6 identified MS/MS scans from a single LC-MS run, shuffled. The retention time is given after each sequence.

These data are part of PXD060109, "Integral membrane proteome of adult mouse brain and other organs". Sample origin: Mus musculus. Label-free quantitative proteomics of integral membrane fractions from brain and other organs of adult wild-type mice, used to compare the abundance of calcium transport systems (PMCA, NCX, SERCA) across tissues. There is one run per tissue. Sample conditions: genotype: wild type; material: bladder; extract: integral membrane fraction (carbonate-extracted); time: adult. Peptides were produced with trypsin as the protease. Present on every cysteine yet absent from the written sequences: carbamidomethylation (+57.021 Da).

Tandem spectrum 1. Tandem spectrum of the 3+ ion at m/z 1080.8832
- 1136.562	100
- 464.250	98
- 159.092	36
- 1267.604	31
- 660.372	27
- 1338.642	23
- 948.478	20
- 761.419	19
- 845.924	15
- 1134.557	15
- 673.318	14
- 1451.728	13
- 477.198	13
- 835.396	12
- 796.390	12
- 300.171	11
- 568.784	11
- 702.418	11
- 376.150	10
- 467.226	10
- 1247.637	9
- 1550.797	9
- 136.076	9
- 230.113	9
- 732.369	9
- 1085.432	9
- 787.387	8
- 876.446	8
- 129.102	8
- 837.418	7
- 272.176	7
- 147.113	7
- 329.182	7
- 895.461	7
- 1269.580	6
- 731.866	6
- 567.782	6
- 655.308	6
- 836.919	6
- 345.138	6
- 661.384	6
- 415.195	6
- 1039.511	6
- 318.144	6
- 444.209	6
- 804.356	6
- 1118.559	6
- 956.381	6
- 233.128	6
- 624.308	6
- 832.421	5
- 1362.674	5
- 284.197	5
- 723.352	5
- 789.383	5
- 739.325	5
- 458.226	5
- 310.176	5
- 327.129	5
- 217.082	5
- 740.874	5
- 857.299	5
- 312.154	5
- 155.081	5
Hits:
1. VEHTPDGVLWLDTQVVLAMPYDTPVPGYK, 99%
Fragment ions:
147.113 → y(1)
310.176 → y(2)
464.250 → y(4)
660.372 → y(6)
761.419 → y(7)
876.446 → y(8)
1039.511 → y(9)
1136.562 → y(10)
568.784 → y(10)++
1267.604 → y(11)
1338.642 → y(12)
1451.728 → y(13)
1550.797 → y(14)
467.226 → b(4)
835.396 → b(8)
948.478 → b(9)
1134.557 → b(10)
567.782 → b(10)++
1247.637 → b(11)
1362.674 → b(12)
732.369 → b(13)++
796.390 → b(14)++
845.924 → b(15)++
895.461 → b(16)++
129.102 → y(1)-H2O
1118.559 → y(10)-H2O
723.352 → b(13)-H2O++
787.387 → b(14)-H2O++
836.919 → b(15)-H2O++
837.418 → b(15)-NH3++
155.081 → internal PG
217.082 → internal DT
230.113 → internal TQ
272.176 → internal LW-CO
284.197 → internal VLA
300.171 → internal LW
318.144 → internal PGY
327.129 → internal DTQ-H2O
329.182 → internal TQV
345.138 → internal DTQ
376.150 → internal PYD
415.195 → internal WLD
444.209 → internal DTQV
458.226 → internal LDTQ
477.198 → internal PYDT
673.318 → internal PYDTPV
136.076 → imm(Y)
159.092 → imm(W)
RT: 138.1 min

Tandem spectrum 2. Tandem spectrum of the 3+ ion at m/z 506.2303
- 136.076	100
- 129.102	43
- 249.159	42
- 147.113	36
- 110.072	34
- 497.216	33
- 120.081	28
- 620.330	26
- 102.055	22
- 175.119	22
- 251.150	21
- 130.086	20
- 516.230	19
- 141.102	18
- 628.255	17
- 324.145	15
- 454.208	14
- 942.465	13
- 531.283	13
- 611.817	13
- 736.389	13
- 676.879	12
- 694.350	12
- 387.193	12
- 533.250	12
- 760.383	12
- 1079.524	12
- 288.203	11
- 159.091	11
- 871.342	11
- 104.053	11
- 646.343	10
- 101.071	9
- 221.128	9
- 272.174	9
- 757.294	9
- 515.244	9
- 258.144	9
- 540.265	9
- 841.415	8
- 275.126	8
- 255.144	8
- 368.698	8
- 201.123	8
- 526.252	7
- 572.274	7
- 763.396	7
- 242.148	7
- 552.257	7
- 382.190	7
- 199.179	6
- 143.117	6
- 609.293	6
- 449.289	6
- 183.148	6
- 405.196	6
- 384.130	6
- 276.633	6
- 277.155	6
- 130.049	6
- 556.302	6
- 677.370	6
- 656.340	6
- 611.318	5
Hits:
1. LHMDMENLQEEK, 99%
Fragment ions:
147.113 → y(1)
405.196 → y(3)
533.250 → y(4)
646.343 → y(5)
760.383 → y(6)
251.150 → b(2)
382.190 → b(3)
497.216 → b(4)
628.255 → b(5)
757.294 → b(6)
871.342 → b(7)
129.102 → y(1)-H2O
130.086 → y(1)-NH3
258.144 → y(2)-H2O
387.193 → y(3)-H2O
515.244 → y(4)-H2O
516.230 → y(4)-NH3
384.130 → internal HMD
101.071 → imm(Q)
102.055 → imm(E)
104.053 → imm(M)
110.072 → imm(H)
RT: 71.4 min

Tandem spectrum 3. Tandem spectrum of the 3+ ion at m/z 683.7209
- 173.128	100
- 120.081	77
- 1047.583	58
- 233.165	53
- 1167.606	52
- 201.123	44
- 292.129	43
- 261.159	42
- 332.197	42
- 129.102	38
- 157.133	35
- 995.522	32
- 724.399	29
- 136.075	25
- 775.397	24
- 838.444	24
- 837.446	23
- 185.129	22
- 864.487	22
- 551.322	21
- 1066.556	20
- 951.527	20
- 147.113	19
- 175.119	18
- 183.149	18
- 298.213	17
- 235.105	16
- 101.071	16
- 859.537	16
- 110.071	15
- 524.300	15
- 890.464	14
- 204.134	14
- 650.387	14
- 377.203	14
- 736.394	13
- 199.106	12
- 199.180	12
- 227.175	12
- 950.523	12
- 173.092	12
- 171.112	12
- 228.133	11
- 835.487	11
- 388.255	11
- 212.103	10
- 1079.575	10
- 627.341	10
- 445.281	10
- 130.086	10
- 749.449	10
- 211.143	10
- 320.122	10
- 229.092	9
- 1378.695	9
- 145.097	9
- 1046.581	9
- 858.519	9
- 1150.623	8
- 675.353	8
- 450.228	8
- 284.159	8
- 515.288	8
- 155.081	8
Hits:
1. LFALLLNNAQLNPHLTEK, 99%
Fragment ions:
147.113 → y(1)
377.203 → y(3)
627.341 → y(5)
724.399 → y(6)
838.444 → y(7)
951.527 → y(8)
1079.575 → y(9)
1150.623 → y(10)
1378.695 → y(12)
261.159 → b(2)
332.197 → b(3)
445.281 → b(4)
129.102 → y(1)-H2O
130.086 → y(1)-NH3
233.165 → a(2)
298.213 → internal ALL
101.071 → imm(Q)
110.071 → imm(H)
120.081 → imm(F)
RT: 123.3 min

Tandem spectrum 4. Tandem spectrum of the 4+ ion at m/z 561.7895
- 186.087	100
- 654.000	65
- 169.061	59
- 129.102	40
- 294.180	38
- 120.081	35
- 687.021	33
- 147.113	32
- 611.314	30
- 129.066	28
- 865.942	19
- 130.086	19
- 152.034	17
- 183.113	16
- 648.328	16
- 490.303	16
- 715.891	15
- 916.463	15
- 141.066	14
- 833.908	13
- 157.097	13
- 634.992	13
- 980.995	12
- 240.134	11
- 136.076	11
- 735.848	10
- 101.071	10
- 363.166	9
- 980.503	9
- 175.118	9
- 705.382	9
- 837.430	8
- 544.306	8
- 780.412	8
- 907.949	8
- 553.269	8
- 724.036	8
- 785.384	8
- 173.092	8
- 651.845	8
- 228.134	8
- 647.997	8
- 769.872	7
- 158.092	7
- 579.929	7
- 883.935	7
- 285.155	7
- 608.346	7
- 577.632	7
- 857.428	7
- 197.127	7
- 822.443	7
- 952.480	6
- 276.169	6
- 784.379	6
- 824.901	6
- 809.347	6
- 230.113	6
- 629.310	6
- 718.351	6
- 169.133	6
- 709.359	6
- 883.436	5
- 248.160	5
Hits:
1. GQVGATGNEKRPESQGSAPVFK, 99%
Fragment ions:
147.113 → y(1)
294.180 → y(2)
197.127 → y(3)++
490.303 → y(4)
651.845 → y(12)++
715.891 → y(13)++
780.412 → y(14)++
837.430 → y(15)++
865.942 → y(16)++
577.632 → y(16)+++
916.463 → y(17)++
611.314 → y(17)+++
634.992 → y(18)+++
980.503 → y(19)++
654.000 → y(19)+++
687.021 → y(20)+++
186.087 → b(2)
285.155 → b(3)
129.102 → y(1)-H2O
130.086 → y(1)-NH3
276.169 → y(2)-H2O
544.306 → y(5)-NH3
857.428 → y(16)-NH3++
907.949 → y(17)-NH3++
169.061 → b(2)-NH3
553.269 → b(7)-H2O
158.092 → a(2)
129.066 → internal GA
157.097 → internal VG
173.092 → internal AT
228.134 → internal QV
230.113 → internal GAT
101.071 → imm(Q)
120.081 → imm(F)
RT: 46.0 min

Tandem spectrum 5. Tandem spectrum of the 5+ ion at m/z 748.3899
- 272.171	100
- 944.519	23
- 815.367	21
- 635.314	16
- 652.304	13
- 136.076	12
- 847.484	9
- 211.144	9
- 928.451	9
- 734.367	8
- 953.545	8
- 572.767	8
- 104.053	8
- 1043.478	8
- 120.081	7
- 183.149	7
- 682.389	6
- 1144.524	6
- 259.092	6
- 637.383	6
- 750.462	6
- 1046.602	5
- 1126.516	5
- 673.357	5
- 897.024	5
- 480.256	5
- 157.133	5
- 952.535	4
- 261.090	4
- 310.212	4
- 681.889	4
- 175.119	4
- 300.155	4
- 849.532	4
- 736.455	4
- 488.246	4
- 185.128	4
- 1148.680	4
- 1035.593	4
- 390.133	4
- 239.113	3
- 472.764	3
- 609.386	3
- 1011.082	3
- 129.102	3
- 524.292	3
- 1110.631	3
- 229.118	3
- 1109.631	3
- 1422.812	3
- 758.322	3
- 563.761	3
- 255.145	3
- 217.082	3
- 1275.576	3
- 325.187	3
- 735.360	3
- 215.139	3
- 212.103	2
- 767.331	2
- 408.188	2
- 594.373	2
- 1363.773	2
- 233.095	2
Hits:
1. HTIQGDYIDTMEEIADLVGVRPNILPLVFTDPR, 99%
Fragment ions:
175.119 → y(1)
272.171 → y(2)
488.246 → y(4)
635.314 → y(5)
944.519 → y(8)
472.764 → y(8)++
847.484 → y(15)++
897.024 → y(16)++
1011.082 → y(18)++
1046.602 → y(19)++
239.113 → b(2)
480.256 → b(4)
652.304 → b(6)
815.367 → b(7)
408.188 → b(7)++
928.451 → b(8)
1043.478 → b(9)
1144.524 → b(10)
572.767 → b(10)++
1275.576 → b(11)
767.331 → b(13)++
255.145 → y(2)-NH3
1363.773 → y(12)-H2O
682.389 → y(12)-H2O++
1126.516 → b(10)-H2O
563.761 → b(10)-H2O++
758.322 → b(13)-H2O++
157.133 → internal IA-CO
183.149 → internal LP-CO
185.128 → internal IA
211.144 → internal LP
212.103 → internal PN
215.139 → internal TI
217.082 → internal DT
229.118 → internal ID
233.095 → internal TM
259.092 → internal EE
261.090 → internal ME
300.155 → internal IAD
310.212 → internal PLV
325.187 → internal PNI
390.133 → internal MEE
673.357 → internal PLVFTD
104.053 → imm(M)
120.081 → imm(F)
136.076 → imm(Y)
RT: 146.4 min

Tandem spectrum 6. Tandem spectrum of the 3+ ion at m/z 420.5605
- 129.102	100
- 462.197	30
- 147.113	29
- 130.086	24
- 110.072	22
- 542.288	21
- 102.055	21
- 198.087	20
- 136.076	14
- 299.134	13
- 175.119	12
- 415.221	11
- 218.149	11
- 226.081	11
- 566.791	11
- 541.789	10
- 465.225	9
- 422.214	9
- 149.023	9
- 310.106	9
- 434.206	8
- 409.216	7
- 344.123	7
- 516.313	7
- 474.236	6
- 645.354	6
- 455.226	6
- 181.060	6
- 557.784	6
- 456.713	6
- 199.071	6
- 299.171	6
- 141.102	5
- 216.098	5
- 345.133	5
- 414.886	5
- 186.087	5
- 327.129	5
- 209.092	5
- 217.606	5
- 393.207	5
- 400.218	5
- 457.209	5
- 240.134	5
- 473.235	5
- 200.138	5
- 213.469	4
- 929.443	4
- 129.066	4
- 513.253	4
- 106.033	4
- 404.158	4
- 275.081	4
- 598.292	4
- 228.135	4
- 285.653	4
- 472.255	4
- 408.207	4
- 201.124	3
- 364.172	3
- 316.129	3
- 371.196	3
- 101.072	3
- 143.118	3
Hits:
1. KRDSQEANLAK, 99%
Fragment ions:
147.113 → y(1)
218.149 → y(2)
516.313 → y(5)
645.354 → y(6)
408.207 → b(7)++
929.443 → b(8)
465.225 → b(8)++
129.102 → y(1)-H2O
130.086 → y(1)-NH3
200.138 → y(2)-H2O
201.124 → y(2)-NH3
422.214 → y(8)-NH3++
598.292 → b(5)-NH3
364.172 → b(6)-NH3++
456.713 → b(8)-NH3++
513.253 → b(9)-NH3++
414.886 → p-NH3+++
299.171 → internal ANL
101.072 → imm(Q)
102.055 → imm(E)
RT: 15.9 min